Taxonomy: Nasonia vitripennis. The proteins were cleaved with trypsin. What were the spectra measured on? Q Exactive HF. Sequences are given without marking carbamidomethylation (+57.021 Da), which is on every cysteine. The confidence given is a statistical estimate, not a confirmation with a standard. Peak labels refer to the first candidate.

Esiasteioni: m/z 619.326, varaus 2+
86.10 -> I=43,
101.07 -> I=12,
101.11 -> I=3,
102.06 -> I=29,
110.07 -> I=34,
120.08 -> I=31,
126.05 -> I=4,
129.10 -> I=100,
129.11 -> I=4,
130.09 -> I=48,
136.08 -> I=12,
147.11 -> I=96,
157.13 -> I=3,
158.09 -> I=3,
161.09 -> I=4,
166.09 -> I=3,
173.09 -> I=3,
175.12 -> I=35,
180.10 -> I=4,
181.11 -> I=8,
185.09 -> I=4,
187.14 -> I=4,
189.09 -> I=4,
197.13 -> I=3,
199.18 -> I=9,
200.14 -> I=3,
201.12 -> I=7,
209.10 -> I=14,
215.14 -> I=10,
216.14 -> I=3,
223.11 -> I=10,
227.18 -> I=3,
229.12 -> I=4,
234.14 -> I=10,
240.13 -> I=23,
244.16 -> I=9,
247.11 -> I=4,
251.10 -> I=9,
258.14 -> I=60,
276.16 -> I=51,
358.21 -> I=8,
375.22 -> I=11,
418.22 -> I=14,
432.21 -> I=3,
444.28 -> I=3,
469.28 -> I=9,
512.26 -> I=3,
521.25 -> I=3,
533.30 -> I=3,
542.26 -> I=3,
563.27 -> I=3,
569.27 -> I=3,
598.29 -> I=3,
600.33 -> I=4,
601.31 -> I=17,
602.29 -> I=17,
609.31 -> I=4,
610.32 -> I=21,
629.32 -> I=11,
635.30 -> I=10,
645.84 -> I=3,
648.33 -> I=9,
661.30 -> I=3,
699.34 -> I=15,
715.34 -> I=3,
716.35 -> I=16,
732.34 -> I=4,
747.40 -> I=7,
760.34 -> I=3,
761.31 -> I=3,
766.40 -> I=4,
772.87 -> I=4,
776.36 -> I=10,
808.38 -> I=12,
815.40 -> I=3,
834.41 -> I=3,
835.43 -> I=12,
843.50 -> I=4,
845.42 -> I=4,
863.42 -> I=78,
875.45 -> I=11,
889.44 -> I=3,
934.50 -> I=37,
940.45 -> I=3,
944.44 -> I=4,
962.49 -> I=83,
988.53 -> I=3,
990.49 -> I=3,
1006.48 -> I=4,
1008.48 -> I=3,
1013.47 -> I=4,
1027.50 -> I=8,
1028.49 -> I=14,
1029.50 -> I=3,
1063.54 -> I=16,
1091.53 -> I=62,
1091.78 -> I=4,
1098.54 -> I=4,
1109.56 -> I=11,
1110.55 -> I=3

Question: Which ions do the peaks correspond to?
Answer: 86.10 = immonium L/I, 101.11 = immonium K, 102.06 = immonium E, 120.08 = immonium F, 129.10 = y1-H2O, 129.11 = immonium R, 130.09 = y1-NH3, 147.11 = y1, 187.14 = a2, 197.13 = b2-H2O, 201.12 = internal-VE-CO, 215.14 = b2, 229.12 = internal-VE, 258.14 = y2-H2O, 276.16 = y2, 375.22 = y3, 432.21 = b7++, 512.26 = y8++, 610.32 = p-H2O++, 629.32 = b5, 716.35 = b6, 835.43 = a7, 845.42 = b7-H2O, 863.42 = b7, 934.50 = a8, 962.49 = b8, 1006.48 = y8-NH3, 1063.54 = a9, 1091.53 = b9

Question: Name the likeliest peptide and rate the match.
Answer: LTREESFVEK (confidence 99%)

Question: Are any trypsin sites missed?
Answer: Count: 1. Location: after R3.

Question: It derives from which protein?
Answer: Coatomer subunit gamma (A0A7M7PXV6), residues 599 to 608.

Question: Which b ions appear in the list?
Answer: b2, b5, b6, b7, b8 and b9.

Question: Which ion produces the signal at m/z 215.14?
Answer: The ion at m/z 215.14 is b2, corresponding to the first 2 residues (LT), charge 1+.